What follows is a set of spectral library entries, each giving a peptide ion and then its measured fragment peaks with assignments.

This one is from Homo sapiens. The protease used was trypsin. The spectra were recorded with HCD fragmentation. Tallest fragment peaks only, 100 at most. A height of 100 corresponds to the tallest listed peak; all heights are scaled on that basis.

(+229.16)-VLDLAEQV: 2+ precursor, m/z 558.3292
#1 101.068;2
#2 101.071;25 "immonium Q"
#3 102.055;46 "immonium E"
#4 106.135;2
#5 118.087;23 "y1"
#6 120.756;2
#7 123.011;2
#8 133.065;2
#9 134.969;1
#10 138.091;4
#11 138.621;1
#12 139.232;1
#13 147.076;6
#14 155.081;4
#15 155.111;5
#16 155.118;4
#17 155.729;1
#18 157.134;1 "int. LA-CO"
#19 160.774;2
#20 167.082;1
#21 171.217;1
#22 173.092;11 "int. AE-CO"
#23 173.150;4
#24 175.156;3
#25 182.129;10
#26 183.113;68
#27 184.061;4
#28 184.097;1
#29 185.128;2 "int. LA"
#30 186.153;2
#31 188.160;5
#32 188.683;1
#33 195.076;4
#34 200.140;2
#35 201.087;14 "int. AE"
#36 201.123;2
#37 211.107;5
#38 212.103;7
#39 223.072;6
#40 223.431;1
#41 228.134;75 "y2-H2O"
#42 229.118;62 "y2-NH3"
#43 229.167;1
#44 230.170;97 "cleaved tag"
#45 230.815;1
#46 240.098;24 "int. EQ-H2O"
#47 241.082;2
#48 246.144;3 "y2"
#49 246.942;1
#50 255.166;3
#51 258.108;4 "int. EQ"
#52 259.622;1
#53 273.176;5
#54 280.195;2
#55 294.144;8
#56 301.244;55 "a1"
#57 322.139;2
#58 328.213;1
#59 328.235;1
#60 328.255;4
#61 329.238;83 "b1"
#62 340.150;10
#63 342.201;1 "int. LDL"
#64 358.161;2 "y3-NH3"
#65 394.163;1
#66 395.222;2
#67 398.333;2
#68 414.327;7 "a2"
#69 442.323;34 "b2"
#70 442.358;2
#71 459.348;9
#72 459.833;1
#73 485.365;13
#74 550.674;1
#75 553.967;1
#76 556.349;4
#77 642.439;21 "a4"
#78 669.445;5
#79 670.434;100 "b4"
#80 695.468;1
#81 713.477;9 "a5"
#82 741.396;2
#83 741.471;38 "b5"
#84 773.848;1
#85 842.520;3 "a6"
#86 870.515;2 "b6"
#87 887.545;1
Posterior probability: 0.99

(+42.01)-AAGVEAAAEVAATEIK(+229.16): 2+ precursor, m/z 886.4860
#1 119.086;4
#2 120.081;100
#3 120.086;8
#4 122.075;4
#5 136.076;23
#6 145.643;4
#7 155.082;5
#8 159.092;13
#9 169.439;4
#10 171.113;5
#11 175.119;32
#12 185.092;21 "b2"
#13 188.160;5
#14 200.140;6
#15 201.123;7
#16 205.441;4
#17 213.087;4
#18 214.290;5
#19 226.119;8
#20 227.919;13
#21 228.135;5 "int. AGV"
#22 229.118;11
#23 230.170;49 "cleaved tag"
#24 233.164;7
#25 240.098;12
#26 242.113;57 "b3"
#27 249.052;8
#28 250.074;4
#29 261.159;6
#30 263.140;5
#31 272.124;9 "int. EAA"
#32 277.119;40
#33 286.139;7 "int. GVE"
#34 290.081;5
#35 300.156;7 "int. VEA"
#36 312.877;5
#37 313.186;12 "a4"
#38 316.347;5
#39 328.170;7
#40 341.182;47 "b4"
#41 345.226;7
#42 356.164;45
#43 356.190;8
#44 359.172;7
#45 363.096;14
#46 365.239;7
#47 376.276;49 "y1"
#48 387.167;14
#49 390.203;6
#50 393.234;5
#51 428.213;6
#52 434.135;7
#53 450.257;9
#54 470.225;37 "b5"
#55 474.268;16
#56 489.361;31 "y2"
#57 493.299;6
#58 500.254;7
#59 503.232;5
#60 504.335;6
#61 521.293;25
#62 528.195;6
#63 541.261;38 "b6"
#64 544.276;5
#65 570.288;5
#66 589.297;10
#67 592.369;7
#68 612.303;22 "b7"
#69 617.423;9
#70 618.408;14 "y3"
#71 620.362;15
#72 683.336;16 "b8"
#73 719.450;23 "y4"
#74 771.412;10
#75 790.489;26 "y5"
#76 801.374;7
#77 802.380;8
#78 817.532;5
#79 825.452;7
#80 834.374;4
#81 861.527;29 "y6"
#82 872.414;5
#83 930.429;4
#84 960.596;17 "y7"
#85 1000.505;5
#86 1026.485;49
#87 1027.487;55
#88 1071.629;5 "y8-H2O"
#89 1080.989;4
#90 1089.634;10 "y8"
#91 1160.676;15 "y9"
#92 1231.707;7 "y10"
#93 1493.704;5
#94 1694.824;5
Posterior probability: 0.99

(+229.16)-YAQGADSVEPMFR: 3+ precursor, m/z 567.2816
#1 110.071;15
#2 112.087;7 "immonium R-NH3"
#3 115.087;8
#4 120.081;33 "immonium F"
#5 133.043;8
#6 136.076;28 "immonium Y"
#7 141.102;4
#8 147.113;17
#9 153.102;5
#10 155.082;5
#11 156.077;5
#12 158.093;13 "y1-NH3"
#13 159.113;13
#14 166.061;7
#15 169.134;9
#16 175.071;5 "int. DS-CO"
#17 175.119;66 "y1"
#18 181.097;6
#19 187.071;5 "int. AD"
#20 190.098;6
#21 197.129;5
#22 201.106;9 "int. PM-CO"
#23 203.067;7 "int. DS"
#24 209.092;7
#25 210.142;5
#26 218.150;7
#27 229.101;9 "int. PM"
#28 229.118;5 "int. VE"
#29 230.170;51 "cleaved tag"
#30 234.124;8
#31 244.094;4 "int. GAD"
#32 248.181;19
#33 251.123;4 "int. MF-CO"
#34 251.151;17
#35 256.130;4
#36 262.155;5
#37 271.176;6
#38 275.645;11 "y4++"
#39 279.117;4 "int. MF"
#40 282.671;5
#41 284.125;5
#42 296.669;7
#43 305.161;21 "y2-NH3"
#44 322.188;13 "y2"
#45 325.178;10
#46 340.132;11
#47 345.198;6
#48 365.240;8 "a1"
#49 376.277;10
#50 393.234;27 "b1"
#51 436.276;8 "a2"
#52 447.270;4
#53 452.721;4
#54 453.229;11 "y3"
#55 464.271;38 "b2"
#56 481.297;23
#57 487.274;10
#58 492.266;9
#59 503.267;6
#60 533.255;17 "y4-NH3"
#61 535.303;4
#62 540.118;4
#63 543.326;4
#64 545.314;6
#65 549.421;15
#66 550.281;100 "y4"
#67 550.335;5
#68 564.334;7 "a3"
#69 588.284;17
#70 592.330;36 "b3"
#71 600.358;11
#72 605.352;9
#73 632.326;11 "b4-NH3"
#74 634.306;23
#75 649.351;66 "b4"
#76 661.313;16 "y5-H2O"
#77 679.324;34 "y5"
#78 688.387;7
#79 689.391;7
#80 692.395;13 "a5"
#81 703.362;7 "b5-NH3"
#82 719.398;6
#83 720.387;18 "b5"
#84 735.348;5
#85 736.359;10
#86 747.391;28
#87 753.390;7
#88 778.394;12 "y6"
#89 789.468;13
#90 835.413;35 "b6"
#91 846.462;14
#92 865.425;15 "y7"
#93 904.432;21 "b7-H2O"
#94 922.445;16 "b7"
#95 959.517;4
#96 975.528;9
#97 976.536;16
#98 978.543;10
#99 979.533;8
#100 980.454;11 "y8"
Posterior probability: 0.99

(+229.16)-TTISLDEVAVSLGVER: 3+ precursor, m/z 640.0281
#1 110.072;5
#2 112.087;5 "immonium R-NH3"
#3 116.071;9
#4 120.081;31
#5 133.043;5
#6 136.076;24
#7 143.118;11 "int. VA-CO"
#8 147.112;4
#9 155.082;10
#10 158.093;7 "y1-NH3"
#11 159.077;5
#12 159.092;6
#13 171.113;14 "int. VA"
#14 173.129;14 "int. IS-CO"
#15 173.150;5
#16 175.119;49 "y1"
#17 183.114;6 "int. IS-H2O"
#18 187.108;6 "int. VS"
#19 188.159;5
#20 193.061;4
#21 201.123;18 "int. IS"
#22 211.145;4
#23 217.082;4 "int. DE-CO"
#24 227.909;14
#25 227.924;6
#26 229.119;13 "int. LD"
#27 230.170;33 "cleaved tag"
#28 238.083;18
#29 240.135;5 "int. AVS-H2O"
#30 245.077;26 "int. DE"
#31 248.181;7
#32 256.093;10
#33 258.145;18 "int. AVS"
#34 269.125;9
#35 287.135;11 "y2-NH3"
#36 298.140;5 "int. SLD-H2O"
#37 301.244;7
#38 304.162;8 "y2"
#39 307.689;8
#40 316.151;17 "int. SLD"
#41 329.240;6
#42 331.218;8 "b1"
#43 339.203;9
#44 344.146;4 "int. DEV"
#45 350.235;5
#46 351.167;5
#47 357.213;8 "int. VAVS"
#48 359.214;8
#49 364.231;12
#50 365.219;7
#51 376.276;34
#52 407.274;20
#53 421.744;6
#54 430.750;5
#55 432.265;19 "b2"
#56 443.227;8 "y4-NH3"
#57 455.800;59
#58 458.281;7
#59 460.251;46 "y4"
#60 475.344;14
#61 495.274;4
#62 503.267;6
#63 511.493;4
#64 516.345;4
#65 517.355;9 "a3"
#66 543.335;4
#67 545.350;45 "b3"
#68 546.385;17
#69 547.340;5
#70 549.283;9
#71 573.335;26 "y5"
#72 614.372;26 "b4-H2O"
#73 616.350;5
#74 622.304;4
#75 632.382;59 "b4"
#76 660.369;67 "y6"
#77 675.333;9
#78 716.486;15
#79 717.475;4 "a5"
#80 727.457;12 "b5-H2O"
#81 729.435;8
#82 730.437;14
#83 745.464;29 "b5"
#84 759.436;59 "y7"
#85 788.417;8
#86 789.419;8
#87 813.542;16
#88 830.473;71 "y8"
#89 860.494;100 "b6"
#90 910.594;19
#91 929.542;8 "y9"
#92 950.486;5
#93 961.540;16 "a7"
#94 971.540;4
#95 989.535;99 "b7"
#96 1058.588;7 "y10"
#97 1088.604;5 "b8"
#98 1121.587;12
#99 1123.594;6
#100 1159.643;4 "b9"
Posterior probability: 0.99